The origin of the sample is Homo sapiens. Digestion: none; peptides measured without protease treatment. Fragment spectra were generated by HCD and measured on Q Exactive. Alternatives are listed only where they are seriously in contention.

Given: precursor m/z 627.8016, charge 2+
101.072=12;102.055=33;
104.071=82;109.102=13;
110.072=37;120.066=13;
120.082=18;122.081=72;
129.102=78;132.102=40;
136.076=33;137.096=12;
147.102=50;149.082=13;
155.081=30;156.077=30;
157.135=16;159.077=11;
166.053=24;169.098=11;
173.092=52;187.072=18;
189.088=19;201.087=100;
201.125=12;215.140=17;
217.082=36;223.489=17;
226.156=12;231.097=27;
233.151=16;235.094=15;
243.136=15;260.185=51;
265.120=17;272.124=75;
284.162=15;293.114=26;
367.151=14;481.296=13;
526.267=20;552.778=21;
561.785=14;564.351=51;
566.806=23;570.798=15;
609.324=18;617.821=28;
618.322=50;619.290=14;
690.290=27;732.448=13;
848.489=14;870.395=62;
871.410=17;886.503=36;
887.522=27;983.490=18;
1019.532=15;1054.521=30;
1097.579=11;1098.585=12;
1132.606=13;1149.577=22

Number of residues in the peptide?
The peptide has 11 residues.

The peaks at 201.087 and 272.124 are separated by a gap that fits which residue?
Measured gap 71.037 versus residue mass 71.037: a match to alanine (A).

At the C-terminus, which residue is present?
L/I = leucine or isoleucine.

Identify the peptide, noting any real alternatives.
AEAISQEHQEL (confidence 99%)

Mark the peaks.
{"y1+": 132.102, "y4+": 526.267, "y7+": 870.395, "y8+": 983.490, "y9+": 1054.521, "b2+": 201.087, "b3+": 272.124, "y2-H2O+": 243.136, "a2+": 173.092, "precursor-NH3++": 619.290, "imm(Q)": 101.072, "imm(E)": 102.055, "imm(H)": 110.072}

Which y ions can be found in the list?
y1, y4, y7, y8 and y9.